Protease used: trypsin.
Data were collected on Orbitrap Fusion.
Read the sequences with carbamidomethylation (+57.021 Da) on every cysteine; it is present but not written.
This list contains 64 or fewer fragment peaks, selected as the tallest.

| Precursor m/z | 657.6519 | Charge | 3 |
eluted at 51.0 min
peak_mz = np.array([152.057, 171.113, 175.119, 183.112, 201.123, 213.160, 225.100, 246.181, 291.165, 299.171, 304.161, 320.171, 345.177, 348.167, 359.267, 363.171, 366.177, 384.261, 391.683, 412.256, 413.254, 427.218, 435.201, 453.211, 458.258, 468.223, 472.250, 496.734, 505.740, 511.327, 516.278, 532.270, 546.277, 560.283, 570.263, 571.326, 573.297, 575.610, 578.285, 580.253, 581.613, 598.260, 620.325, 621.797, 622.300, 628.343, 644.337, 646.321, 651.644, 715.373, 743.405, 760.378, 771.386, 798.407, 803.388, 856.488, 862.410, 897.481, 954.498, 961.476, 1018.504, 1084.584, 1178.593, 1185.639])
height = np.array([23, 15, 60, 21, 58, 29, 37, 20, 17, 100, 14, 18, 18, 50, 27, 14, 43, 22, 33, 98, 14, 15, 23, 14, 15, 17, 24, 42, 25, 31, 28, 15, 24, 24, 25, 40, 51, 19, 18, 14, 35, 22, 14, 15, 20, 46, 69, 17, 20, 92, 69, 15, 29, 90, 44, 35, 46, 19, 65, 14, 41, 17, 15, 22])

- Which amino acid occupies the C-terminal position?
  That is arginine (R).

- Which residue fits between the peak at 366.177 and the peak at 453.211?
  For a gap of 87.034, the match is serine (S), with residue mass 87.032.

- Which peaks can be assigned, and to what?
  - y(1), 175.119
- a(2), 201.123
- y(2), 304.161
- b(3)-18, 348.167
- b(3), 366.177
- b(4)-18, 435.201
- b(4), 453.211
- b(8)-18(2+), 468.223
- b(9)-18(2+), 496.734
- b(9)(2+), 505.740
- y(5), 571.326
- y(11)(2+), 578.285
- y(16)(3+), 581.613
- b(5)-18, 598.260
- y(12)(2+), 621.797
- y(12)(2+) iso1, 622.300
- y(6), 628.343
- precursor-18(3+), 651.644
- y(7), 715.373
- y(15)-64(2+), 771.386
- y(8)-64, 798.407
- y(15)(2+), 803.388
- y(8), 862.410
- y(9)-64, 897.481
- y(10)-64, 954.498
- y(9), 961.476
- y(10), 1018.504
- y(12)-64, 1178.593

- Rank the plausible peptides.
  EVHSYISHGVM(+15.99)SGPAVER 99%
Likely interfering peptide: KTDLLVAGPGAGSK (2+, m/z 657.37): y(3) 291.165, b(3) 345.177, b(4) 458.258, y(6) 516.278, y(7) 573.297, y(8) 644.337, y(9) 743.405, y(10) 856.488